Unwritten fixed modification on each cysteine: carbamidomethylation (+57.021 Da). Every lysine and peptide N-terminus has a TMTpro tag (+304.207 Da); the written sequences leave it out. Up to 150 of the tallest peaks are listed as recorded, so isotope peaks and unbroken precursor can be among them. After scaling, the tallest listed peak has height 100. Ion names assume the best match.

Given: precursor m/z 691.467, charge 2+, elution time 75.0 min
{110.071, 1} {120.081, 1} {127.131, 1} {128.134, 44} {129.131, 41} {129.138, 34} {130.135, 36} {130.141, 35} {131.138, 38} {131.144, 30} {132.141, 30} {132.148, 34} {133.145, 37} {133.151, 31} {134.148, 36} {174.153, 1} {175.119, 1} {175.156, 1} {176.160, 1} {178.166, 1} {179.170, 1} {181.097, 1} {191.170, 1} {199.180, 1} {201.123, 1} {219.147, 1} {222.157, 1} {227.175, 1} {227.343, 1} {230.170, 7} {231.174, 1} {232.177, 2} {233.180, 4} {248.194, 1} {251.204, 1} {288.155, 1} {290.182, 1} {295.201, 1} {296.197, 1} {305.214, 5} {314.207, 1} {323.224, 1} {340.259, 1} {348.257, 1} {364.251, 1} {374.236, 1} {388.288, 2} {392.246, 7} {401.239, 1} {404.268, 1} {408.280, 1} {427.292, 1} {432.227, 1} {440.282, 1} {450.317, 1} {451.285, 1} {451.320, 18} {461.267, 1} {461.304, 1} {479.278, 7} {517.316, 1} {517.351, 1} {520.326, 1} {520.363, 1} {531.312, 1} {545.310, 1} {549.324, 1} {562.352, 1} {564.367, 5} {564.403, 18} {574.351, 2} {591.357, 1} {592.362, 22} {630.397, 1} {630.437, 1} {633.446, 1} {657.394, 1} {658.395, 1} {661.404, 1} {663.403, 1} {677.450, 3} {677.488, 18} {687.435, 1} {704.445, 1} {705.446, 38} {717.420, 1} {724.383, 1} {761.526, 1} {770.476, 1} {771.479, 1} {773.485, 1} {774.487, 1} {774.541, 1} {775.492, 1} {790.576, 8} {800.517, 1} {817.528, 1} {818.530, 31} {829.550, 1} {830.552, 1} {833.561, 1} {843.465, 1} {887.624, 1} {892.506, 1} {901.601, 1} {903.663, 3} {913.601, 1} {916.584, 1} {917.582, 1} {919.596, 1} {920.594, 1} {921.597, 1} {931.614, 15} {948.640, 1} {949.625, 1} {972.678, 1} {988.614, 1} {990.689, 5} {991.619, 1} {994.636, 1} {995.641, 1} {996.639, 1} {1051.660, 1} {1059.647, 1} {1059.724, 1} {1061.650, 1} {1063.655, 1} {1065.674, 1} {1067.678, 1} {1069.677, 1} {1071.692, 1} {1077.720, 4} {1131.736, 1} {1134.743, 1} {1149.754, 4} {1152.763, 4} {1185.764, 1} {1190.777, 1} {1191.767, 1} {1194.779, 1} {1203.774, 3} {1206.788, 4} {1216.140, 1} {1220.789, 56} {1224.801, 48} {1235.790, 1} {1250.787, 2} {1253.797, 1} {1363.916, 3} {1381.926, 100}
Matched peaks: y1 451.320 | y2 564.403 | y3 677.488 | y4 790.576 | y5 903.663 | y6 990.689 | b1 392.246 | b2 479.278 | b3 592.362 | b4 705.446 | b5 818.530 | b6 931.614 | y6-H2O 972.678 | b2-H2O 461.267 | b3-H2O 574.351 | b4-H2O 687.435 | b5-H2O 800.517 | b6-H2O 913.601 | a1 364.251 | a2 451.285 | a3 564.367 | a4 677.450 | precursor 1381.926 | internal LI-CO 199.180 | internal SL 201.123 | internal LI 227.175 | internal SLI-H2O 296.197 | internal SLI 314.207 | internal LII 340.259 | internal SLII 427.292 | intact tag 305.214 | reporter ion 127.131 | reporter ion 128.134 | reporter ion 129.131 | reporter ion 129.138 | reporter ion 130.135 | reporter ion 130.141 | reporter ion 131.138 | reporter ion 131.144 | reporter ion 132.141 | reporter ion 132.148 | reporter ion 133.145 | reporter ion 133.151 | reporter ion 134.148
Peptide: SSLIILK, probability 0.99
Calculated mass: 1380.9201 Da
Share of listed intensity explained: 80%
Bonds covered: 6 of 6
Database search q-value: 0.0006
From protein: Proteasome subunit alpha type-5 (Psma5, P34064)
Species: Rattus norvegicus
Stretches of unproven order: none

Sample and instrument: Sample origin: Rattus norvegicus. Recorded for this sample: material: hippocampus; time: aged (70 weeks old at start); tmt mix: ethanol gavage and water gavage rats; fraction: 21. The digest was prepared with trypsin. Source instrument: Q Exactive HF.